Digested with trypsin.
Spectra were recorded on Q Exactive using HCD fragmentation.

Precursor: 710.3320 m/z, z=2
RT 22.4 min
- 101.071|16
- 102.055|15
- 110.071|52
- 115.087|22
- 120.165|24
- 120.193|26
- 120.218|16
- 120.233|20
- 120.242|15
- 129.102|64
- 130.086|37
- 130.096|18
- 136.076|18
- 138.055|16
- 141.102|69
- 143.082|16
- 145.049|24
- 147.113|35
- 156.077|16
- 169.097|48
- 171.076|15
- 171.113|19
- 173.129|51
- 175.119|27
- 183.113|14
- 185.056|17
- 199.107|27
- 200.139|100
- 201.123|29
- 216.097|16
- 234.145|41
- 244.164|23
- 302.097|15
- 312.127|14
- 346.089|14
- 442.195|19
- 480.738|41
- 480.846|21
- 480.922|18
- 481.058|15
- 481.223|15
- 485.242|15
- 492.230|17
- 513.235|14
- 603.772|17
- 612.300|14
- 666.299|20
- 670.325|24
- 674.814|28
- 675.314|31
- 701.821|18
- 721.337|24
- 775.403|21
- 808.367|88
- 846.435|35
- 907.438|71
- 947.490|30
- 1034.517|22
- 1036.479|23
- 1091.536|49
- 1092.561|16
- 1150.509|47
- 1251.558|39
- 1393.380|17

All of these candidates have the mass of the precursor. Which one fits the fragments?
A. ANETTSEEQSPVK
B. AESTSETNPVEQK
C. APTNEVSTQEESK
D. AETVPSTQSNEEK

Option C. b and y ions matched: 2 for A, 2 for B, 13 for C and 2 for D.

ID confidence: high
Peak labels: 101.071 -> imm(Q) | 102.055 -> imm(E) | 129.102 -> y_1-H2O | 130.086 -> y_1-NH3 | 141.102 -> a_2 | 147.113 -> y_1 | 169.097 -> b_2 | 234.145 -> y_2 | 442.195 -> int(PTNE) | 492.230 -> y_4 | 513.235 -> b_5 | 612.300 -> b_6 | 666.299 -> y_12-NH3^2+ | 674.814 -> y_12^2+ | 675.314 -> y_12^2+ M+1 | 701.821 -> prec-NH3^2+ | 721.337 -> y_6 | 808.367 -> y_7 | 907.438 -> y_8 | 1036.479 -> y_9 | 1150.509 -> y_10 | 1251.558 -> y_11